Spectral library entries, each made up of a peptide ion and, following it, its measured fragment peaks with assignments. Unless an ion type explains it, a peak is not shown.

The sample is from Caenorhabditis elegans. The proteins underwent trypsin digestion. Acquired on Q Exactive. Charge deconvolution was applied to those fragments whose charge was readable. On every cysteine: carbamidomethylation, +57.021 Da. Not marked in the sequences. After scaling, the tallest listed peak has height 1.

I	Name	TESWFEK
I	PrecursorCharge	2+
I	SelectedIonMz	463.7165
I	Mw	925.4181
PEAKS
203.102	1.00 (a2)
696.335	0.93 (y5)
423.223	0.49 (y3)
231.098	0.42 (b2)
274.118	0.31 (internal SW)
147.113	0.30 (y1)
276.156	0.25 (y2)
258.145	0.18 (y2-H2O)
825.378	0.18 (y6)
159.091	0.09 (imm W)
277.118	0.09 (internal FE)
609.298	0.06 (y4)
246.125	0.03 (internal SW-CO)
Probability: 0.99

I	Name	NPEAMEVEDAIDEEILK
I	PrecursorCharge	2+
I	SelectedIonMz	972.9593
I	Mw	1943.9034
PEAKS
1273.656	1.00 (y11)
395.155	0.89 (b4-NH3)
746.385	0.78 (y6)
1402.701	0.73 (y12)
341.144	0.68 (b3)
212.102	0.46 (b2)
1174.577	0.41 (y10)
672.264	0.36 (b6)
1604.764	0.36 (y14)
1533.747	0.35 (y13)
412.181	0.35 (b4)
324.117	0.35 (b3-NH3)
195.076	0.20 (b2-NH3)
631.369	0.20 (y5)
260.197	0.19 (y2)
Probability: 0.99

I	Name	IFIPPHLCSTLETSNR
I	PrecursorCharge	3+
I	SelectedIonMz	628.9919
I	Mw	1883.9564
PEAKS
1511.725	1.00 (y13)
233.165	0.27 (a2)
261.159	0.24 (b2)
1414.677	0.14 (y12)
1067.483	0.08 (y9)
175.119	0.07 (y1)
1180.555	0.07 (y10)
183.149	0.04 (internal IP-CO)
477.242	0.04 (y4)
235.119	0.04 (internal PH)
1493.718	0.03 (y13-H2O)
812.908	0.03 (y14^2)
251.150	0.03 (internal HL)
606.281	0.03 (y5)
1317.624	0.02 (y11)
907.456	0.01 (y8)
211.143	0.01 (internal IP)
Probability: 0.99

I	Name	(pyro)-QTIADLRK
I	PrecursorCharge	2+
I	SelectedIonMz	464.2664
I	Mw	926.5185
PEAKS
927.528	1.00 (precursor)
416.297	0.82 (y3)
602.362	0.77 (y5)
531.323	0.53 (y4)
147.112	0.38 (y1)
301.683	0.38 (y5^2)
308.160	0.26 (b3-H2O)
455.259	0.07 (precursor-H2O^2)
326.172	0.07 (b3)
358.228	0.07 (y6^2)
397.209	0.06 (b4)
187.070	0.05 (internal AD)
303.214	0.05 (y2)
Probability: 0.99

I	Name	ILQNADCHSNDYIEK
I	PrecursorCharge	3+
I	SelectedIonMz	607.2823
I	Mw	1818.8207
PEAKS
1576.637	1.00 (y13-NH3)
199.180	0.85 (a2)
1465.596	0.45 (y12)
868.397	0.34 (y7)
147.113	0.33 (y1)
258.144	0.31 (y2-H2O)
276.156	0.31 (y2)
227.174	0.22 (b2)
676.282	0.16 (y11^2)
552.300	0.14 (y4)
1706.745	0.12 (y14)
389.238	0.05 (y3)
583.250	0.05 (y9^2)
1280.524	0.05 (y10)
1005.448	0.03 (y8)
314.145	0.03 (internal QNA)
535.267	0.03 (y4-NH3)
Probability: 0.99